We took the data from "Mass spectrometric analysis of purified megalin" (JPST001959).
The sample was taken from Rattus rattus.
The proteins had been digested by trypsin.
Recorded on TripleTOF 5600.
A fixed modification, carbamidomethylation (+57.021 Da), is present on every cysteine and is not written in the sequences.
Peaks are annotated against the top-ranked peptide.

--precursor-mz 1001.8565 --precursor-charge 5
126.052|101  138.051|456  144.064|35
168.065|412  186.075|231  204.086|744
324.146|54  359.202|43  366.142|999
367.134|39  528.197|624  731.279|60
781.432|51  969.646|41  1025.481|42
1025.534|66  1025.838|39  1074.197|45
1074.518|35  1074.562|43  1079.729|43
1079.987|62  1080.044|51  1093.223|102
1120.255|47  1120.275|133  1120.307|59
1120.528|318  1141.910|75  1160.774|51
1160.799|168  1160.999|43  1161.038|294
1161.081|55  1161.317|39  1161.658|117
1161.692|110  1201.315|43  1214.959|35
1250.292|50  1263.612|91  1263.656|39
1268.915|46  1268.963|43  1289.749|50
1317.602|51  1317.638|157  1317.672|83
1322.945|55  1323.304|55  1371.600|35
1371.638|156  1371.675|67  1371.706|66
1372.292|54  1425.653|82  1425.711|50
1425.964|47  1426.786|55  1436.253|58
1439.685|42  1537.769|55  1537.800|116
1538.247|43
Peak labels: y3 +PSR = 359.202; y7 = 781.432; y11 = 1161.658; y12 +Q = 1289.749; y13 +H = 1426.786; b2 +WH = 324.146; ox HexNAc fragment = 144.064; ox HexNAc-2H2O = 168.065; ox HexNAc-H2O = 186.075; ox HexNAc = 204.086; ox HexHexNAc = 366.142; ox Hex2HexNAc = 528.197; Y1+Fuc^3 = 1074.197; Y2^3 = 1093.223; Y2+Fuc^3 = 1141.910; Y0^2 = 1436.253; Y1^2 = 1537.769
Best candidate: WHGGN[Glycan:HexNAc5Hex6Fuc1]QSVVMYSVHQPLGITAIHPSR
Confidence: 0.90
Other candidates: none in contention
Error: +6.9 ppm; Intensity explained: 49%; Cleavages seen: 6 of 25; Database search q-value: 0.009; Measured neutral mass: 5004.246 Da; Residues the ladder does not order: W1-H2, G3-V13, P16-I19, T20-H23, P24-R26